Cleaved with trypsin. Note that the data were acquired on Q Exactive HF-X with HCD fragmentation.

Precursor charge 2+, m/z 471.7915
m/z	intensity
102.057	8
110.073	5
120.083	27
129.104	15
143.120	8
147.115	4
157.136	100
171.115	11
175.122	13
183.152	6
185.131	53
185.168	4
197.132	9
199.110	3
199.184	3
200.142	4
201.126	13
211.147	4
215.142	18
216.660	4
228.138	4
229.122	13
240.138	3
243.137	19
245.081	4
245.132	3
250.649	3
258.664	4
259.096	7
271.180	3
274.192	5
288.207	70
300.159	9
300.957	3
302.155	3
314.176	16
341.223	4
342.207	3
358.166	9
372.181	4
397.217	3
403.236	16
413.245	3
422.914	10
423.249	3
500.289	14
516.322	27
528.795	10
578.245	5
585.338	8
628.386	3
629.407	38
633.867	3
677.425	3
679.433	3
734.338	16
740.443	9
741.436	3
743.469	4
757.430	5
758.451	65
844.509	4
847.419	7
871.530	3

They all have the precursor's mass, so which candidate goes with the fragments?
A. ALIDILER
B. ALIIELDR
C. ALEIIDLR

Option C. Per candidate, the matched b and y ions number 5 for A, 5 for B and 10 for C.

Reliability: almost certain
Fragment annotation: {"imm(E)": 102.06, "a2": 157.14, "y1": 175.12, "b2": 185.13, "internal-ID-CO": 201.13, "internal-LE-CO": 215.14, "internal-ID": 229.12, "internal-LE": 243.14, "y4^2": 258.66, "y2-NH3": 271.18, "y2": 288.21, "b3": 314.18, "internal-IID": 342.21, "y3": 403.24, "y4": 516.32, "y5": 629.41, "y6-H2O": 740.44, "y6": 758.45, "y7": 871.53}